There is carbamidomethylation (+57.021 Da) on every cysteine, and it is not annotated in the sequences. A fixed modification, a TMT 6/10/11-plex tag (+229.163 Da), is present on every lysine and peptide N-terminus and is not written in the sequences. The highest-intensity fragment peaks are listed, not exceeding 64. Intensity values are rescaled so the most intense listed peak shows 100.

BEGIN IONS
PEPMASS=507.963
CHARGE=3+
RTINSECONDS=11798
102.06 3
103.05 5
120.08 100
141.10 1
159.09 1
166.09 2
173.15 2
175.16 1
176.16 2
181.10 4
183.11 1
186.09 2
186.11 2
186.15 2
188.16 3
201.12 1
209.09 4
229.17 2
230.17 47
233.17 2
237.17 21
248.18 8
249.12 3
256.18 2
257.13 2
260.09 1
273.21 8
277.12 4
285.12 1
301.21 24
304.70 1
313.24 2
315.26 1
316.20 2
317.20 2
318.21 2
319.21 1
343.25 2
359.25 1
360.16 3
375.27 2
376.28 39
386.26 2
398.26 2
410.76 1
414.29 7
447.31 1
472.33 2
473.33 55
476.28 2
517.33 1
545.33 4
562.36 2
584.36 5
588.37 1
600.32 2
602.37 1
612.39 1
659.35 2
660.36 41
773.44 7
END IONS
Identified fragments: y1 at 376.28 | y2 at 473.33 | y2(2+) at 237.17 | y3 at 602.37 | b1 at 301.21 | b2 at 398.26 | b3 at 545.33 | b4 at 660.36 | b5 at 773.44 | y1-NH3 at 359.25 | y3-H2O at 584.36 | a1 at 273.21 | a3 at 517.33 | int. FE-CO at 249.12 | int. FE at 277.12 | int. PFD at 360.16 | E immonium at 102.06 | F immonium at 120.08 | cleaved tag at 230.17
Call: APFDLFEPK
Match probability: 0.99
Modifications: only the fixed ones
Calculated mass: 1520.8645 Da
Share of listed intensity explained: 80%
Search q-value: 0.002
Residues whose order the peaks leave open: none

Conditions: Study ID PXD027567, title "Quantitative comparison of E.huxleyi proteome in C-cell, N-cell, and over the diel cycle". Organism: Emiliania huxleyi. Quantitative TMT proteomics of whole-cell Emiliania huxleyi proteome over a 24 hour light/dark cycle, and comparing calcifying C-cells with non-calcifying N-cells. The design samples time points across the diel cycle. The protein sample was treated with trypsin for digestion. For these measurements the instrument was Q Exactive HF and fragmentation was done by HCD.